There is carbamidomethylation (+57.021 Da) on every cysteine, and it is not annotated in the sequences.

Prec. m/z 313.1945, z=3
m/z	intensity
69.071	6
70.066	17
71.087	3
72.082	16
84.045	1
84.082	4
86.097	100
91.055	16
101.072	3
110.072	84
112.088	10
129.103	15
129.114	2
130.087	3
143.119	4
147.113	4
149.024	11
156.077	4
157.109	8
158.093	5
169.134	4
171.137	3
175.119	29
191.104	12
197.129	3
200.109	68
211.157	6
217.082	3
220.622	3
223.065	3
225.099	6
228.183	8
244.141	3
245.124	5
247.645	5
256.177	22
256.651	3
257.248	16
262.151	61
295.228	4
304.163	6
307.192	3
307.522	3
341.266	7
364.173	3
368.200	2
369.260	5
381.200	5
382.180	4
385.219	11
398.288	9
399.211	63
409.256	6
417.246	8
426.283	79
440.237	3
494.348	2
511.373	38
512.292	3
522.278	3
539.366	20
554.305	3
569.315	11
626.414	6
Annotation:
* 175.119 = y1 +R
* 262.151 = y2 +S
* 399.211 = y3 +H
* 200.109 = y3++
* 512.292 = y4 +I
* 256.651 = y4++
* 569.315 = y5 +G
* 256.177 = b2 +RV
* 369.260 = b3 +I
* 426.283 = b4 +G
* 539.366 = b5 +I
* 157.109 = y1-H2O
* 158.093 = y1-NH3
* 244.141 = y2-H2O
* 245.124 = y2-NH3
* 381.200 = y3-H2O
* 382.180 = y3-NH3
* 191.104 = y3-H2O++
* 247.645 = y4-H2O++
* 409.256 = b4-NH3
* 129.114 = a1
* 228.183 = a2
* 341.266 = a3
* 398.288 = a4
* 511.373 = a5
* 307.192 = prec-H2O+++
* 307.522 = prec-NH3+++
* 225.099 = internal HS
* 72.082 = Imm-V
* 86.097 = Imm-L/I
* 110.072 = Imm-H
* 112.088 = Imm-R-NH3
Peptide candidates:
#1 RVIGIHSR 99%
Elemental formula: C40H72N16O10
Theoretical neutral mass: 936.5617 Da
Precursor error: -0.1 ppm
Bonds covered: 6 of 7
From protein: Elongation factor 3 (SMACR_03040, A0A8S8ZNZ7)
Observed mass: 936.562 Da
Stretches of unproven order: R1-V2

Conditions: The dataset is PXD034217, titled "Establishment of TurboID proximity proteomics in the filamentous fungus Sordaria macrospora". The sample material stems from Sordaria macrospora. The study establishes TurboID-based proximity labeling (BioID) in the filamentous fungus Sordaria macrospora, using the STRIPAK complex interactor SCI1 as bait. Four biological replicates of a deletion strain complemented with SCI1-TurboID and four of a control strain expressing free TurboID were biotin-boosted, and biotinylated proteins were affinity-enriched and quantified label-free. Sample conditions: material: mycelium; medium: Sordaria Westergaard's medium with 50 nM biotin and 40 mg/L arginine; time: 4 days growth; treatment: biotin boost 10 µM, 30 min; extract: biotin affinity purification (Strep-Tactin). The digesting enzyme was trypsin. The experiment used Q Exactive HF as its mass spectrometer. Fragment peaks have been charge-reduced to 1+ wherever their charge could be determined.